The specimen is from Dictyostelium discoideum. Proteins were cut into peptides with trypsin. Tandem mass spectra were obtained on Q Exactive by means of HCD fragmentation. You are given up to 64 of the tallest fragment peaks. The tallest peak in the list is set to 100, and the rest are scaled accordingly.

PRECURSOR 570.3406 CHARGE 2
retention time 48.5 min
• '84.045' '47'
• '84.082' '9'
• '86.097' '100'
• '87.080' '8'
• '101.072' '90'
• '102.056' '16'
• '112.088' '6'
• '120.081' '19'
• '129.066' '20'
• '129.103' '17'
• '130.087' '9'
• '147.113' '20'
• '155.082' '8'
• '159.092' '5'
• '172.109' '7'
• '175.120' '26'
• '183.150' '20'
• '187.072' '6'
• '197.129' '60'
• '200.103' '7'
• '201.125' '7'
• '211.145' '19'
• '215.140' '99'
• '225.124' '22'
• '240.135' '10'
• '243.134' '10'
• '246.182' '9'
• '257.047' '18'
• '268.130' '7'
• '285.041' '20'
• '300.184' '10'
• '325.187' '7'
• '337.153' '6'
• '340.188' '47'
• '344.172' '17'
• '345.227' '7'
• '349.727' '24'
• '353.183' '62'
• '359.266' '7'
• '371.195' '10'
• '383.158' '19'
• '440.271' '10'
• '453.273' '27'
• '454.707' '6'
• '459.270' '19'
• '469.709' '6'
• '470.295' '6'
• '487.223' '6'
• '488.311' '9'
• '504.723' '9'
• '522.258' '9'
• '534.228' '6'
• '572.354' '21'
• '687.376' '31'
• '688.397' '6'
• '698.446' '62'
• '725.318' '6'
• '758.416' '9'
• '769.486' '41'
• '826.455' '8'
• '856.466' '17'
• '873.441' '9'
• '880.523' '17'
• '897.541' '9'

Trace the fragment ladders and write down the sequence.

Precursor (2+) at m/z 570.3406: neutral mass 1138.667 Da.

y series | from C-terminus | start H2O + H+ (19.018):
y1 147.113: +128.095 = K
y2 246.182: +99.069 = V
y3 359.266: +113.084 = L/I
y4 488.311: +129.045 = E
y6 698.446: +210.135 = perhaps L/I + P (order unknown)
y7 769.486: +71.040 = A
y8 897.541: +128.055 = Q
From the end of the y ladder to the whole peptide (MH+): 242.13 = perhaps E + L/I, or K + N (order unknown)

From a start of one proton (1.007), the b ions read from the N-terminal end:
b2 243.134: +242.127 = perhaps E + L/I, or K + N (order unknown)
b3 371.195: +128.061 = Q

Combined: [gap 242.127]QA[gap 210.135]ELVK. These steps give only the mass of each gap. Leu and Ile weigh the same, so both are written L.

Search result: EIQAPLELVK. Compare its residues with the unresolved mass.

Gap 242.127 -> EI (242.127)
Gap 210.135 -> PL (210.137)
Calculated mass 1138.660 Da; observed 1138.667 Da.

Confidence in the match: secure, 99%
Peaks accounted for: 86.097 -> L/I immonium, 215.140 -> a2, 101.072 -> Q immonium, 353.183 -> b3-H2O, 698.446 -> y6, 84.045 -> E-H2O immonium, 340.188 -> int PLE, 769.486 -> y7, 453.273 -> int PLEL, 349.727 -> y6++, 225.124 -> b2-H2O, 183.150 -> int PL-CO, 147.113 -> y1, 211.145 -> int PL, 129.103 -> y1-H2O, 880.523 -> y8-NH3, 102.056 -> a1, 440.271 -> y8-H2O++, 243.134 -> b2, 371.195 -> b3, 522.258 -> b5-NH3, 84.082 -> K-NH3 immonium, 246.182 -> y2, 897.541 -> y8, 130.087 -> y1-NH3, 488.311 -> y4, 172.109 -> int QA-CO, 359.266 -> y3, 200.103 -> int QA, 470.295 -> y4-H2O